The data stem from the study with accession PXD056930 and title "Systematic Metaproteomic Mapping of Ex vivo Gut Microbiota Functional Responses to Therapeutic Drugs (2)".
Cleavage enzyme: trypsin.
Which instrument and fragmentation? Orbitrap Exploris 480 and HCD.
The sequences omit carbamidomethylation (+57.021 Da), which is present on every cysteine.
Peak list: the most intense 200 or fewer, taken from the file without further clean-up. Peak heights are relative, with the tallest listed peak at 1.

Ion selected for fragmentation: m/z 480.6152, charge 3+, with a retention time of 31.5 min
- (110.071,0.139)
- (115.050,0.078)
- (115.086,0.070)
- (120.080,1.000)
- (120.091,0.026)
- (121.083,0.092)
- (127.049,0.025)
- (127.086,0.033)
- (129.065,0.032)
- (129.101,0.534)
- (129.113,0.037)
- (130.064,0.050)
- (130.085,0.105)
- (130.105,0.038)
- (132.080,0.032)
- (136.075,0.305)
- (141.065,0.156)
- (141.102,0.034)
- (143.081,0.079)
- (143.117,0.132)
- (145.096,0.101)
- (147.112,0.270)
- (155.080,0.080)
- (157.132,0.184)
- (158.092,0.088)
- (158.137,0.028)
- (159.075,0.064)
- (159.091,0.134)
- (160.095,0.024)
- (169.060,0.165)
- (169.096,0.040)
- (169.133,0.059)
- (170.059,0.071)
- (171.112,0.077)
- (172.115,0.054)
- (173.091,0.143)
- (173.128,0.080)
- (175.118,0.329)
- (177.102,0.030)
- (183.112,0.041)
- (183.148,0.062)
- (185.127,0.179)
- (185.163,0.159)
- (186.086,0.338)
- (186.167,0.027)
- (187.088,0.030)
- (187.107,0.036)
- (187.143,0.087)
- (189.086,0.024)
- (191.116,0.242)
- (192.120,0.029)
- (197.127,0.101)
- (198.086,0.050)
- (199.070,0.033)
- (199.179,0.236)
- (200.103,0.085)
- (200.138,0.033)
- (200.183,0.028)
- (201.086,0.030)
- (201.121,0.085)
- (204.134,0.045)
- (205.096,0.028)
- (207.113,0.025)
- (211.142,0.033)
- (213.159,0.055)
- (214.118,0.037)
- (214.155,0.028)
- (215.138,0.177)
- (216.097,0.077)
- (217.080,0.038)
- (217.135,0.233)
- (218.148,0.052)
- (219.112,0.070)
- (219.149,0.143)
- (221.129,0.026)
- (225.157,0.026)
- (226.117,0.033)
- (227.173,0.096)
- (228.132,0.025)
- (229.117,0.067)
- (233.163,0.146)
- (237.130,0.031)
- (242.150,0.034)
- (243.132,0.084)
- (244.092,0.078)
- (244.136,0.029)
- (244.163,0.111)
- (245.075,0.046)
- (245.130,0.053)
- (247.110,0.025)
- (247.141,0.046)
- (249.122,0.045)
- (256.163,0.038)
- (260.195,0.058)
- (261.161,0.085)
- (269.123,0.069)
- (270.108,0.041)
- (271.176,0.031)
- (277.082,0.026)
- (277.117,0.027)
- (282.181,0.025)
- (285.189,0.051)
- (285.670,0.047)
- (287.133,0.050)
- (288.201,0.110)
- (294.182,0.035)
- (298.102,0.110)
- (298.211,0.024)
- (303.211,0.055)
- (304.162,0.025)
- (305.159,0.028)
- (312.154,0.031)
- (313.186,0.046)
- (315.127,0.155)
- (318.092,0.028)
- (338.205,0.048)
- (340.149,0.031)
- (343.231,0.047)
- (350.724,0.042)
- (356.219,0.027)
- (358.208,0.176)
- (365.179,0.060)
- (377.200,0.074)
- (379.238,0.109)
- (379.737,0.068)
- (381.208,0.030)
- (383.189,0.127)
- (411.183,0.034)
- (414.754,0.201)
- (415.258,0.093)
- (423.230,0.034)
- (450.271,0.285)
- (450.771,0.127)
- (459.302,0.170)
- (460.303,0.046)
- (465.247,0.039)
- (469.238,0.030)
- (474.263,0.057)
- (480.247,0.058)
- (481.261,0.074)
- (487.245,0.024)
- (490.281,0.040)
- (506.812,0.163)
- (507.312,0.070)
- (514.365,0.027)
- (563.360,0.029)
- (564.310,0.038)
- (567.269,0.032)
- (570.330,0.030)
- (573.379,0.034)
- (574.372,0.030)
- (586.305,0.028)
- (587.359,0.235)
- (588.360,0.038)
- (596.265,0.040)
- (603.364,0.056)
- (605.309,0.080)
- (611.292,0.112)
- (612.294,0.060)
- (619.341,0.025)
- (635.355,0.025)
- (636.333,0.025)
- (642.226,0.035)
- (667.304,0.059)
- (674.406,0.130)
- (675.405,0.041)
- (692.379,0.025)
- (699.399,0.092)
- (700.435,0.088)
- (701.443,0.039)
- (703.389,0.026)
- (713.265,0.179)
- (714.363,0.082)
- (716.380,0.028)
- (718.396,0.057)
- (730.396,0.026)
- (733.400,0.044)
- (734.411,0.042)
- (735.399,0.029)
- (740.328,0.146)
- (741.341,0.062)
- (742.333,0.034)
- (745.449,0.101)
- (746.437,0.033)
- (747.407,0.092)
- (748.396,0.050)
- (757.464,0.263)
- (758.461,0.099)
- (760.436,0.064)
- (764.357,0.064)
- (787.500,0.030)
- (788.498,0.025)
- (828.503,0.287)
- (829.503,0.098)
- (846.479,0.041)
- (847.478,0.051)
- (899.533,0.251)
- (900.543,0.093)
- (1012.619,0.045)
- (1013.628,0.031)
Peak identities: y(1) (175.118) | y(2) (303.211) | y(4) (459.302) | y(5) (587.359) | y(5)^2 (294.182) | y(6) (700.435) | y(6)^2 (350.724) | y(7) (757.464) | y(7)^2 (379.238) | y(8) (828.503) | y(8)^2 (414.754) | y(9) (899.533) | y(9)^2 (450.271) | y(10) (1012.619) | y(10)^2 (506.812) | y(11)^2 (563.360) | b(2) (186.086) | b(3) (315.127) | y(5)-17 (570.330) | y(5)-17^2 (285.670) | b(2)-17 (169.060) | b(3)-17 (298.102) | b(4)-17 (411.183) | a(2) (158.092) | a(3) (287.133) | int AAG (200.103) | int AGL (242.150) | int LAA (256.163) | int GVK (285.189) | int LLA (298.211) | int LAAG (313.186) | imm R (129.113) | b(2) isotope (187.088) | y(7)^2 isotope (379.737) | y(8)^2 isotope (415.258) | y(9)^2 isotope (450.771) | y(4) isotope (460.303) | y(10)^2 isotope (507.312) | y(5) isotope (588.360) | y(6) isotope (701.443) | y(7) isotope (758.461) | y(8) isotope (829.503) | y(9) isotope (900.543) | y(10) isotope (1013.628)
Plausible peptides:
1) ANELLAAGLQGVKR: high
PTMs: none
Monoisotopic mass: 1438.8256 Da
Share of listed intensity explained: 29%
Bond coverage: 11 of 13
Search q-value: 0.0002
Observed mass: 1438.824 Da